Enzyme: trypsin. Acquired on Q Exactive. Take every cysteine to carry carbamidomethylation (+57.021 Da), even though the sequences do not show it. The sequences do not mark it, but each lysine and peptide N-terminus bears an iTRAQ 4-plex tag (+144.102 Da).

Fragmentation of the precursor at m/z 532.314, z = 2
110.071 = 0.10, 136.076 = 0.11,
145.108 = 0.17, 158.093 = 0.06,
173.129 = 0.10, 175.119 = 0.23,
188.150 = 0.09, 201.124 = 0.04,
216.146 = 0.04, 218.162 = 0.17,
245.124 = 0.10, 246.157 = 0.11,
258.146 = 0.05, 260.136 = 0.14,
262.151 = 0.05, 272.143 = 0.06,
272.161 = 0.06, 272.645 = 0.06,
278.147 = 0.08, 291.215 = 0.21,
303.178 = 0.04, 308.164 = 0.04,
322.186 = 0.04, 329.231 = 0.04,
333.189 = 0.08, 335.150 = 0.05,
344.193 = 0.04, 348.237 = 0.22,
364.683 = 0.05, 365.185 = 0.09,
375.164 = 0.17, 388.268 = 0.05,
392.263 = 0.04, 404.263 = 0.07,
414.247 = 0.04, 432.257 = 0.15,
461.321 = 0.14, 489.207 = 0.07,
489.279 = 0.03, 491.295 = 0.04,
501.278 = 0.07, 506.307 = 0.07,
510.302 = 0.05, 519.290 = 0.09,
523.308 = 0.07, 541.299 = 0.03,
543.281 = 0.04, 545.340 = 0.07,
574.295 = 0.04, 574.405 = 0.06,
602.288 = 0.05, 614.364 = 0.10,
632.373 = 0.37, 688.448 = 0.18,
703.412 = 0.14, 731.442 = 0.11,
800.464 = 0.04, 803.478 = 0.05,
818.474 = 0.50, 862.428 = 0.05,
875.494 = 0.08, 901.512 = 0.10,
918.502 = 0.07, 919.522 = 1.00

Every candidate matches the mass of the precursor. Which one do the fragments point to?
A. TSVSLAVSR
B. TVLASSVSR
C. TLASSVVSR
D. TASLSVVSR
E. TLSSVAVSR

TSVSLAVSR, labeled A. A count of matched b and y ions gives 11 for A, 5 for B, 5 for C, 5 for D and 7 for E.

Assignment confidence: high, 99%
Assigned peaks:
175.119,y1
262.151,y2
545.340,y5
731.442,y7
818.474,y8
246.157,b1
333.189,b2
432.257,b3
519.290,b4
632.373,b5
703.412,b6
158.093,y1-17
245.124,y2-17
344.193,y3-17
800.464,y8-18
414.247,b3-18
501.278,b4-18
614.364,b5-18
218.162,a1
404.263,a3
491.295,a4
523.308,precursor-18^2
258.146,int(AVS)
272.161,int(SLA)
145.108,intact tag